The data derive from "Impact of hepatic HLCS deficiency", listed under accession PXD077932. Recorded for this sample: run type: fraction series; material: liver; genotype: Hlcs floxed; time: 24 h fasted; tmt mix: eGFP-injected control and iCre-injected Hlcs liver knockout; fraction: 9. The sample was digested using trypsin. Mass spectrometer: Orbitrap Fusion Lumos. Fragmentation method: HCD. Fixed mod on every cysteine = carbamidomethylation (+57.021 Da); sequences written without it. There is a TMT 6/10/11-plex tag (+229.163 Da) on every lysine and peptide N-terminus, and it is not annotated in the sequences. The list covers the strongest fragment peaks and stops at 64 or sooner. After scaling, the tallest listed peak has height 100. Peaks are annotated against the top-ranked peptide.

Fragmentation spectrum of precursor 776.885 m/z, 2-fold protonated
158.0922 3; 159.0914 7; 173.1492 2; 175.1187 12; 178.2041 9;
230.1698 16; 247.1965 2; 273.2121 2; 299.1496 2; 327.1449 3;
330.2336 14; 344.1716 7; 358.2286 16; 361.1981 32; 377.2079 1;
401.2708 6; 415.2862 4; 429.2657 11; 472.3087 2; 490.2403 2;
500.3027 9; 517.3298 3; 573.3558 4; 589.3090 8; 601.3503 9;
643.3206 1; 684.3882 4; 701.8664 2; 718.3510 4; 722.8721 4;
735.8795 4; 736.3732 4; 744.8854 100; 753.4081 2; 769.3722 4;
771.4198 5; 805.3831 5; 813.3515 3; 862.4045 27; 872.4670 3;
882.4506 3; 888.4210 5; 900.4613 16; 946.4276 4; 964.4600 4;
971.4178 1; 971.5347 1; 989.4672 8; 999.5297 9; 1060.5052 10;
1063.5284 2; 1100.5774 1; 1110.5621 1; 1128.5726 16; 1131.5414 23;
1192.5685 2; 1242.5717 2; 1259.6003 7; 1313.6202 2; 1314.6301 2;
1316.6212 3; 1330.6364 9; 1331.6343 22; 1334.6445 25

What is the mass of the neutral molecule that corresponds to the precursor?
Taking the proton mass 1.00728 off the m/z and then multiplying by 2 gives 1551.755 Da.

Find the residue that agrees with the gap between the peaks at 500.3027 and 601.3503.
The gap amounts to 101.0476; the matching residue is threonine (T) at residue mass 101.0477.

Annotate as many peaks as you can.
y1 +R	175.12
y2 +W	361.20
y3 +E	490.24
y4 +V	589.31
y5 +E	718.35
y6 +S	805.38
b1 +Q	358.23
b2 +A	429.27
b3 +A	500.30
b4 +T	601.35
b7 +M(+15.99)SE	964.46
b8 +V	1063.53
b9 +E	1192.57
y1-NH3	158.09
y2-NH3	344.17
y7-CH4SO	888.42
y8-CH4SO	989.47
y9-CH4SO	1060.51
y10-CH4SO	1131.54
b5-CH4SO	684.39
b6-CH4SO	771.42
b7-CH4SO	900.46
b8-CH4SO	999.53
b9-CH4SO	1128.57
a1	330.23
a2	401.27
a3	472.31
a4	573.36
p-CH4SO++	744.89
imm(W)	159.09
tag ion	230.17

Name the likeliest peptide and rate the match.
QAATM(+15.99)SEVEWR
Estimated confidence: near certain